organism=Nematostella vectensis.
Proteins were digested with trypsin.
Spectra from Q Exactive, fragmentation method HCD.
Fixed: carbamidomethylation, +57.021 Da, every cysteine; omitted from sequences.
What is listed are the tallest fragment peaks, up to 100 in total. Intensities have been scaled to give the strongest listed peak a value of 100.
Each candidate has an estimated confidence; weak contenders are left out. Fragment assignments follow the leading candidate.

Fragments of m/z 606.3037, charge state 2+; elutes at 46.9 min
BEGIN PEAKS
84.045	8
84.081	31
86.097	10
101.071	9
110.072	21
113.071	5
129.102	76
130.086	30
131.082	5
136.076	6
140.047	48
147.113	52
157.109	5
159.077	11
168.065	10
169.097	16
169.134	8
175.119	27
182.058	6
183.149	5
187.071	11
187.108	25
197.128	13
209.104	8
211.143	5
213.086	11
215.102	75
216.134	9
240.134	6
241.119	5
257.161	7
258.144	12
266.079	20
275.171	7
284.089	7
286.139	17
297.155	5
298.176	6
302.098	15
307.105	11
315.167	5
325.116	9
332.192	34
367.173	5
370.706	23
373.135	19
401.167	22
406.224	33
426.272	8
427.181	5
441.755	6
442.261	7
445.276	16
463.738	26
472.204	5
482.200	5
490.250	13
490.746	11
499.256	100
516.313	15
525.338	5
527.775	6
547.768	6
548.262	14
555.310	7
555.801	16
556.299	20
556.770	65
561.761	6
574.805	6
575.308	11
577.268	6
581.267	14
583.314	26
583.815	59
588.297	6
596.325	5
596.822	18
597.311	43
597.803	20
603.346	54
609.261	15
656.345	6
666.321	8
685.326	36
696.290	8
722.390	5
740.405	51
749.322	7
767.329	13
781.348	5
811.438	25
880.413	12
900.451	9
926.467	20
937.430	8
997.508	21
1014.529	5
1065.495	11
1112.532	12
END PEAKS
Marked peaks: y1 +K = 147.113; y2 +Q = 275.171; y3 +G = 332.192; y4 +L = 445.276; y5 +A = 516.313; y6 +S = 603.346; y7 +H = 740.405; y7^2 = 370.706; y8 +A = 811.438; y8^2 = 406.224; y9 +D = 926.467; y9^2 = 463.738; y10 +A = 997.508; y10^2 = 499.256; y11 +D = 1112.532; y11^2 = 556.770; b2 +VD = 215.102; b3 +A = 286.139; b4 +D = 401.167; b5 +A = 472.204; b6 +H = 609.261; b7 +S = 696.290; b8 +A = 767.329; b9 +L = 880.413; b10 +G = 937.430; b11 +Q = 1065.495; y1-H2O = 129.102; y1-NH3 = 130.086; y2-H2O = 257.161; y3-NH3 = 315.167; y7-H2O = 722.390; y10-H2O^2 = 490.250; y10-NH3^2 = 490.746; y11-H2O^2 = 547.768; y11-NH3^2 = 548.262; b8-H2O = 749.322; a2 = 187.108; a3 = 258.144; a6 = 581.267; SA-CO internal = 131.082; SA internal = 159.077; DA internal = 187.071; AH internal = 209.104; DAD internal = 302.098; AHSA internal = 367.173; DADA internal = 373.135; Imm-Q-NH3 = 84.045; Imm-K-NH3 = 84.081; Imm-L/I = 86.097; Imm-Q = 101.071; Imm-H = 110.072
What it could be:
  VDADAHSALGQK	0.99
Chemical formula: C50H82N16O19 | Error: -1.1 ppm | Intensity explained: 65% | Source protein: protein disulfide-isomerase (NEMVEDRAFT_v1g239368, A7RMG9) | Neutral mass: 1210.593 Da | Order not shown by the fragments: none